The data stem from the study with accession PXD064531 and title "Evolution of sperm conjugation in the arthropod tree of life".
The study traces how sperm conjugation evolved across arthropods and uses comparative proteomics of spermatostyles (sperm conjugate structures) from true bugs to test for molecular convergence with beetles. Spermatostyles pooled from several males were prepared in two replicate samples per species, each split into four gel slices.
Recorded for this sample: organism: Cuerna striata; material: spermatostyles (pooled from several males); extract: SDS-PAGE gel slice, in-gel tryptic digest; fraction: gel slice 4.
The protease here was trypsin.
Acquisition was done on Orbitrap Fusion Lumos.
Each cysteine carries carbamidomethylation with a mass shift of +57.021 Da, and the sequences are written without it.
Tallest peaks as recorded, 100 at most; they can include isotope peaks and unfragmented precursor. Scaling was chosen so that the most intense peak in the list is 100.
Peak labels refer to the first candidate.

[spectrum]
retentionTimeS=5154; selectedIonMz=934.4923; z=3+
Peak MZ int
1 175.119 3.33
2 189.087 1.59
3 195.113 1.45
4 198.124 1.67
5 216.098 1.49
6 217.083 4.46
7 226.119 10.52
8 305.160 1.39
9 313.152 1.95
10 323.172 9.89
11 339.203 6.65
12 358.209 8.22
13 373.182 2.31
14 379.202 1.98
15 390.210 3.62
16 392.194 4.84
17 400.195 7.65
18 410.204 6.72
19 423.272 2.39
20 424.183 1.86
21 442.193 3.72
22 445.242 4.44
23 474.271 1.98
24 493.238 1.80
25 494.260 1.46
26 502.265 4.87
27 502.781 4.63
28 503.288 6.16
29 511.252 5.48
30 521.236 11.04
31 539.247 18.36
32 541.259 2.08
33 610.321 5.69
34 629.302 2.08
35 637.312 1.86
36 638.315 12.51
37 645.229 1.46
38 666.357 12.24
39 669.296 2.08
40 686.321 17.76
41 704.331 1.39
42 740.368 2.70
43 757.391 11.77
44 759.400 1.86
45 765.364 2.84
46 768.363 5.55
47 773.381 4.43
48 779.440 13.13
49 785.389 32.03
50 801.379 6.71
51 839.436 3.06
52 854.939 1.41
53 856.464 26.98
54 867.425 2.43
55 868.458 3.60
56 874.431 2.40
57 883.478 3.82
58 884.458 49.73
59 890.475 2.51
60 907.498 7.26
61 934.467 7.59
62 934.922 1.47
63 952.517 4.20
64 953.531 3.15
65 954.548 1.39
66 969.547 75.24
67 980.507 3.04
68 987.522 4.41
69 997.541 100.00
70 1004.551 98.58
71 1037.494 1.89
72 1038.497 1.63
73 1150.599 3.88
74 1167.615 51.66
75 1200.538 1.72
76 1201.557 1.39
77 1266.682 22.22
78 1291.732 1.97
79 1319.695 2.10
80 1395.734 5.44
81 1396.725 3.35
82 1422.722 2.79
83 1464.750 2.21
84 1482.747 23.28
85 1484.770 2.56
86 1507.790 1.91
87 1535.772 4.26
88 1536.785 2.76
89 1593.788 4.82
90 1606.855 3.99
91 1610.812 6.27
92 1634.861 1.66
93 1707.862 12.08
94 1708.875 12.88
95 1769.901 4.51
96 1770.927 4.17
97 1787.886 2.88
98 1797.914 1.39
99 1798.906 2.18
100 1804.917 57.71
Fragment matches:
y1 175.119
y3 390.210
y4 503.288
y5 666.357
y6 779.440
y7 907.498
y8 1004.551
y8^2 502.781
y9 1167.615
y10 1266.682
y11 1395.734
y12 1482.747
y13 1610.812
y14 1707.862
y15 1804.917
b3 400.195
b5 629.302
b6 686.321
b7 785.389
b8 884.458
b9 997.541
b12 1319.695
b14 1535.772
b15 1634.861
b16 1797.914
y3-17 373.182
y7-17 890.475
y7-18^2 445.242
y8-17 987.522
y8-17^2 494.260
y9-17 1150.599
y12-18 1464.750
y13-17 1593.788
y15-17 1787.886
b6-17 669.296
b7-17 768.363
b8-17 867.425
b9-17 980.507
b14-18^2 759.400
a7 757.391
a8 856.464
a9 969.547
a14 1507.790
a15 1606.855
internal-DT-28 189.087
internal-PP 195.113
internal-PQ-28 198.124
internal-QS 216.098
internal-DT 217.083
internal-PQ 226.119
internal-PQS 313.152
internal-PPQ 323.172
internal-PQL 339.203
internal-PPQS 410.204
internal-PQSE 442.193
internal-YPQL 502.265
internal-PPQSE 539.247
internal-PQSEV 541.259
internal-PPQSEV 638.315
b14 13C 1536.785
y14 13C 1708.875
b16 13C 1798.906
Candidate peptides:
* RQDTQGVVLPPQSEVYPQLYINTR | 0.99
Mods: none
Theoretical neutral mass: 2800.4508 Da
Precursor mass error: +1.5 ppm
Intensity explained: 87%
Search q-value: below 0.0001
Measured neutral mass: 2800.455 Da